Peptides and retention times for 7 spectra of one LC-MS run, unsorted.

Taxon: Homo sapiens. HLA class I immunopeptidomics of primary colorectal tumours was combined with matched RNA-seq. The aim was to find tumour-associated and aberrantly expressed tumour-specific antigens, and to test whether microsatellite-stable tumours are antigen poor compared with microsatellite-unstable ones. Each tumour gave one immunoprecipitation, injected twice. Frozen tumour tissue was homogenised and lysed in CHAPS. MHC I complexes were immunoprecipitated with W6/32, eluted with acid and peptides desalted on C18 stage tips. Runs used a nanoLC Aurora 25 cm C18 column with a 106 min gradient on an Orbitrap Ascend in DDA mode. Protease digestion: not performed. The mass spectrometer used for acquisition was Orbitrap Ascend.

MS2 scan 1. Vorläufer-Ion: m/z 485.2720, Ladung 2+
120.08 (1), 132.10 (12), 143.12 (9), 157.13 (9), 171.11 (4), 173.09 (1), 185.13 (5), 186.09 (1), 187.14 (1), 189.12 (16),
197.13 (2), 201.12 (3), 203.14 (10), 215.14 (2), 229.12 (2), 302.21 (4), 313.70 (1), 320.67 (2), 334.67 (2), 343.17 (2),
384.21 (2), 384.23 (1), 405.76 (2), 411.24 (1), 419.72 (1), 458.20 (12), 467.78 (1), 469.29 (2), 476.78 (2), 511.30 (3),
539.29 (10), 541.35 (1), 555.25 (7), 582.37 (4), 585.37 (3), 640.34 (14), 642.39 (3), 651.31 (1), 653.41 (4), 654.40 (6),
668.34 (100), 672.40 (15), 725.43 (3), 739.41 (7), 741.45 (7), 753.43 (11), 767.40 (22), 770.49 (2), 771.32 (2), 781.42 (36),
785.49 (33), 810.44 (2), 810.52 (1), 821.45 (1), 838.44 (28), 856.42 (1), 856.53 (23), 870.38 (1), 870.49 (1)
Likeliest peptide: REGPVEIGL
Reliability: 99%
Ions assigned: y(1) = 132.10; y(2) = 189.12; y(3) = 302.21; b(3) = 343.17; b(5) = 539.29; b(6) = 668.34; b(6)++ = 334.67; b(7) = 781.42; b(8) = 838.44; b(8)++ = 419.72; y(2)-H2O = 171.11; b(6)-NH3 = 651.31; a(5) = 511.30; a(6) = 640.34; a(7) = 753.43; internal-PV = 197.13; internal-VE-CO = 201.12; internal-VE = 229.12
RT: 70.2 min

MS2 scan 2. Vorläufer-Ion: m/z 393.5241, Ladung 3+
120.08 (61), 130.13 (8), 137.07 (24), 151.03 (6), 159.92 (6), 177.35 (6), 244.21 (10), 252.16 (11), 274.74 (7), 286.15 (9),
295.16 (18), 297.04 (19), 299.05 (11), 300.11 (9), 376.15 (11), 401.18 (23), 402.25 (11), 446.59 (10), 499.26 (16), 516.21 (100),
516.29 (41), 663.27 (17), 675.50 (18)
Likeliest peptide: REDDFNNRL
Reliability: 99%
Ions assigned: y(3) = 402.25; y(4) = 516.29; b(2) = 286.15; b(3) = 401.18; b(4) = 516.21; b(5) = 663.27; y(4)-NH3 = 499.26; Imm-F = 120.08
RT: 41.2 min

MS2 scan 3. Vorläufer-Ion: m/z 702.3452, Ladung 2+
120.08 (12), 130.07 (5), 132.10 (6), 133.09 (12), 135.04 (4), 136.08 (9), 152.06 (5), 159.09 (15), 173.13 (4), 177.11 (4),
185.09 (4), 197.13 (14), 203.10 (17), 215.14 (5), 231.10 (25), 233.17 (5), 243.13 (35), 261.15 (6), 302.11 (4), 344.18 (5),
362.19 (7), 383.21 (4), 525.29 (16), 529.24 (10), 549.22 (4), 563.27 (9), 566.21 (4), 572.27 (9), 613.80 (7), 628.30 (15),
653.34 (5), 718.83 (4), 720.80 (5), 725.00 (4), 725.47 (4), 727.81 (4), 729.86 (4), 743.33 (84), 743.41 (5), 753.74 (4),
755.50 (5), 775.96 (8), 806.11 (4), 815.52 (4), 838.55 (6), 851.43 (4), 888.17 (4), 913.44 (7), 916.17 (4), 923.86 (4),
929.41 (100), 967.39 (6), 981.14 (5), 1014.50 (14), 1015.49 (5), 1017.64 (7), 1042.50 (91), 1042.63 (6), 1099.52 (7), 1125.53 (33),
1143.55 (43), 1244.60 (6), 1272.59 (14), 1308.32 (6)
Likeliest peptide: RENEVDWLTEL
Reliability: 99%
Ions assigned: y(1) = 132.10; y(2) = 261.15; y(3) = 362.19; b(4) = 529.24; b(5) = 628.30; b(6) = 743.33; b(7) = 929.41; b(8) = 1042.50; b(9) = 1143.55; b(9)++ = 572.27; b(10) = 1272.59; y(2)-H2O = 243.13; y(3)-H2O = 344.18; b(9)-H2O = 1125.53; b(9)-H2O++ = 563.27; a(8) = 1014.50; internal-LT-H2O = 197.13; internal-TE-CO = 203.10; internal-LT = 215.14; internal-TE = 231.10; internal-DW = 302.11; Imm-W = 159.09
RT: 112.4 min

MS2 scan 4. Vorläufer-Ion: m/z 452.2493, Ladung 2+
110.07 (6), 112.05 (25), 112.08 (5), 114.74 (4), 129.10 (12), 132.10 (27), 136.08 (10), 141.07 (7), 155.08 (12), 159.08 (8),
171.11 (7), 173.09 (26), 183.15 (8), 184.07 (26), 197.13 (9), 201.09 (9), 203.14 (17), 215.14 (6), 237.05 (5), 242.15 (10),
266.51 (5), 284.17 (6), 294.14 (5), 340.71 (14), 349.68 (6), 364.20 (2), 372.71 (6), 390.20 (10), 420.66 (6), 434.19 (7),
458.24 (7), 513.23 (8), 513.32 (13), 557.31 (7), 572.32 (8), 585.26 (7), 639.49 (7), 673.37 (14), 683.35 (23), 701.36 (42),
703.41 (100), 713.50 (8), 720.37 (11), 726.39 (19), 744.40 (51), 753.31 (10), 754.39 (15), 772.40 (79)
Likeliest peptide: AETRVGSAL
Reliability: 99%
Ions assigned: y(1) = 132.10; y(2) = 203.14; y(7) = 703.41; b(2) = 201.09; b(4) = 458.24; b(5) = 557.31; b(7) = 701.36; b(8) = 772.40; b(7)-H2O = 683.35; b(8)-H2O = 754.39; a(2) = 173.09; a(7) = 673.37; a(8) = 744.40; internal-SA-H2O = 141.07; internal-SA = 159.08
RT: 35.2 min

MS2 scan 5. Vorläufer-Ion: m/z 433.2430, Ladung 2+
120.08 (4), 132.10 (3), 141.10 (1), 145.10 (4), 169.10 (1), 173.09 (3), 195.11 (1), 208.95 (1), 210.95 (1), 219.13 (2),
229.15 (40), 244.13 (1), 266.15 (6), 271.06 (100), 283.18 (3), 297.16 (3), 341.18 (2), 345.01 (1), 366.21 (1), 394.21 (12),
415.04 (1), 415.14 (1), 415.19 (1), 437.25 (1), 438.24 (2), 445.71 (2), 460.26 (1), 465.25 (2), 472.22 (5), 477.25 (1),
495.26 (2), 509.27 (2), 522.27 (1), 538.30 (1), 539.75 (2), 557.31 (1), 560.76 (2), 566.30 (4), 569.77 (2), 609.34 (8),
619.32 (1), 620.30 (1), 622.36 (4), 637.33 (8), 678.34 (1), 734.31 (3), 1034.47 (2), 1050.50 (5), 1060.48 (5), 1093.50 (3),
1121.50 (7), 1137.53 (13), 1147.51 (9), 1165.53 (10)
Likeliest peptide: TAAPPAQPL
Reliability: 99%
Ions assigned: y(1) = 132.10; y(2) = 229.15; y(6) = 622.36; b(2) = 173.09; b(3) = 244.13; b(4) = 341.18; b(5) = 438.24; b(6) = 509.27; b(7) = 637.33; b(7)-H2O = 619.32; b(7)-NH3 = 620.30; a(2) = 145.10; a(7) = 609.34; internal-APP = 266.15; internal-PAQ = 297.16; internal-PPAQ = 394.21
Likely also present: REEGFDRSTSL (3+, m/z 432.88): y(2) = 219.13; b(3) = 415.19; b(4) = 472.22; y(6) = 678.34; b(6) = 734.31; b(10) = 1165.53
RT: 43.9 min

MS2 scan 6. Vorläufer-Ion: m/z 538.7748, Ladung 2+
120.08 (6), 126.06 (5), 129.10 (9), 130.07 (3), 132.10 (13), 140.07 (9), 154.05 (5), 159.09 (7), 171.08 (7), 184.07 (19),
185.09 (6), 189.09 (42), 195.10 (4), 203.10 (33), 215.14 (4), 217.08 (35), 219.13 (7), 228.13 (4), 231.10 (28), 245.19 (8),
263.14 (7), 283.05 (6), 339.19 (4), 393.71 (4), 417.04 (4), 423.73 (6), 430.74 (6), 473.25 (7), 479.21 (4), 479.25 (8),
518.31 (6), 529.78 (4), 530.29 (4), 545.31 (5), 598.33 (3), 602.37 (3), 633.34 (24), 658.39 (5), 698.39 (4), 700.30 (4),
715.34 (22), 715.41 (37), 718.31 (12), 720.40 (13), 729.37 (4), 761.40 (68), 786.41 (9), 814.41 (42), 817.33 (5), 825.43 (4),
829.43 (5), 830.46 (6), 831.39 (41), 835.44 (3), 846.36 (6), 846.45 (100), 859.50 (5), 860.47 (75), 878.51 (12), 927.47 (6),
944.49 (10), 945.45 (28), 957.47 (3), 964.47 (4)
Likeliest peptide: SEVQDRVML
Reliability: 99%
Ions assigned: y(1) = 132.10; y(2) = 263.14; y(4) = 518.31; y(5) = 633.34; y(6) = 761.40; y(7) = 860.47; y(7)++ = 430.74; b(2) = 217.08; b(6) = 715.34; b(7) = 814.41; b(8) = 945.45; a(2) = 189.09; a(7) = 786.41; internal-VQ = 228.13
RT: 61.3 min

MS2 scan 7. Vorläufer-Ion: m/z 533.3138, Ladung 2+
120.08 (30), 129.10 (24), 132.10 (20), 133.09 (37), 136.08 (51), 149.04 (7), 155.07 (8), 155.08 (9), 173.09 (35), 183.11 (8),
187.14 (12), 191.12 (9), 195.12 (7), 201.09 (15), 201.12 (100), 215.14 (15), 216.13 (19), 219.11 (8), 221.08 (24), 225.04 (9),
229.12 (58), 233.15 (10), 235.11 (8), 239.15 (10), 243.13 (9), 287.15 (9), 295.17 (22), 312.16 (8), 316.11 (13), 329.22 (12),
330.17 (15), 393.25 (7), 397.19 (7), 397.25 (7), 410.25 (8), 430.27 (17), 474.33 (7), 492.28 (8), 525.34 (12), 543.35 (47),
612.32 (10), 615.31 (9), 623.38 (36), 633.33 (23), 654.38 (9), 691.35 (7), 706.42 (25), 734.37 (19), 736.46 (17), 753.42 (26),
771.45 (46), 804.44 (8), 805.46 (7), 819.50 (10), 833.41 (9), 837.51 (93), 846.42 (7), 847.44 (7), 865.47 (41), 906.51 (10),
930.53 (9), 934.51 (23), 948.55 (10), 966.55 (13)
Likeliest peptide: VETLSKIYL
Reliability: 99%
Ions assigned: y(1) = 132.10; y(2) = 295.17; y(5) = 623.38; y(6) = 736.46; y(7) = 837.51; y(8) = 966.55; b(2) = 229.12; b(3) = 330.17; y(7)-H2O = 819.50; y(7)-H2O++ = 410.25; y(8)-H2O = 948.55; b(3)-H2O = 312.16; a(2) = 201.12; internal-TL-CO = 187.14; internal-TL = 215.14; internal-SK = 216.13; internal-LSK = 329.22; internal-TLSK = 430.27; internal-SKIY = 492.28; Imm-Y = 136.08
RT: 83.8 min